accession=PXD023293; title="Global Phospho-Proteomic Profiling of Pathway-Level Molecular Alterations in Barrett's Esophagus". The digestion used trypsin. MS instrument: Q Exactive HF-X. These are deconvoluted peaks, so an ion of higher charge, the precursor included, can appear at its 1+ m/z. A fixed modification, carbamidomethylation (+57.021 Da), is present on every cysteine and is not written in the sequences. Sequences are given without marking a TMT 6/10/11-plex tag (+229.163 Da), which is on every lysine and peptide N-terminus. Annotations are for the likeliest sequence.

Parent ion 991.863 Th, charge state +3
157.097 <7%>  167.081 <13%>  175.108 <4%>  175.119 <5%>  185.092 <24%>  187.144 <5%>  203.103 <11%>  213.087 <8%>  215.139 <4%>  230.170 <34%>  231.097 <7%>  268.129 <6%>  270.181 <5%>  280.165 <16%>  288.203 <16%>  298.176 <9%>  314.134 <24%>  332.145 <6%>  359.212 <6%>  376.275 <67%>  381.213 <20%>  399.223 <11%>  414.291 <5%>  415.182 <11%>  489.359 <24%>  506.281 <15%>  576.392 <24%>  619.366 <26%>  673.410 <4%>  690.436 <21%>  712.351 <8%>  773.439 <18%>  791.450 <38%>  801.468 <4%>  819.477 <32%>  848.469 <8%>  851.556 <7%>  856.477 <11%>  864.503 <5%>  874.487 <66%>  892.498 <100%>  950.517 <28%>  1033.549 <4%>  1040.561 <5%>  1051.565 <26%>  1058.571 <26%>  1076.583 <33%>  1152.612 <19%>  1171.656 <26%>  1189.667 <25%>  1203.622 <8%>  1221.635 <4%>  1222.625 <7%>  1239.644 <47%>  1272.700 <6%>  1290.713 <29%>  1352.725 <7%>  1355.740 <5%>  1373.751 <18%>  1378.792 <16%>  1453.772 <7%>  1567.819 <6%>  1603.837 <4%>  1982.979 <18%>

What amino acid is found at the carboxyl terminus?
Lysine (K).

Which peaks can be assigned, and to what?
y1 +K at 376.275, y2 +L at 489.359, y3 +S at 576.392, y4 +N at 690.436, y5 +E at 819.477, y6 +M at 950.517, y7 +T at 1051.565, y8 +T at 1152.612, y9 +S at 1239.644, y10 +I at 1352.725, y11 +T at 1453.772, b1 +E at 359.212, b2 +F at 506.281, b3 +I at 619.366, b5 +AT at 791.450, b6 +T at 892.498, b8 +PS at 1076.583, b9 +I at 1189.667, b10 +T at 1290.713, y4-NH3 at 673.410, y5-H2O at 801.468, y7-H2O at 1033.549, y9-H2O at 1221.635, y9-NH3 at 1222.625, b5-H2O at 773.439, b6-H2O at 874.487, b8-H2O at 1058.571, b9-H2O at 1171.656, b10-H2O at 1272.700, b11-H2O at 1373.751, b13-H2O at 1603.837, a6 at 864.503, PS-CO internal at 157.097, PS-H2O internal at 167.081, TT-CO internal at 175.108, PS internal at 185.092, IT-CO internal at 187.144, TT internal at 203.103, TE-H2O internal at 213.087, IT internal at 215.139, TE internal at 231.097, PSI-H2O internal at 280.165, PSI internal at 298.176, TTE-H2O internal at 314.134, TTE internal at 332.145, TPSI internal at 399.223, tag ion at 230.170

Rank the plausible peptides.
EFIATTPSITTETISTTMENSLK (99%)

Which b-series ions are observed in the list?
b1, b2, b3, b5, b6, b8, b9 and b10.

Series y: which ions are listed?
y1, y2, y3, y4, y5, y6, y7, y8, y9, y10 and y11.

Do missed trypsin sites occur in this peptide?
Count: 0.

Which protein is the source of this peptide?
Band 4.1-like protein 1 (EPB41L1, Q9H4G0), residues 739 to 761.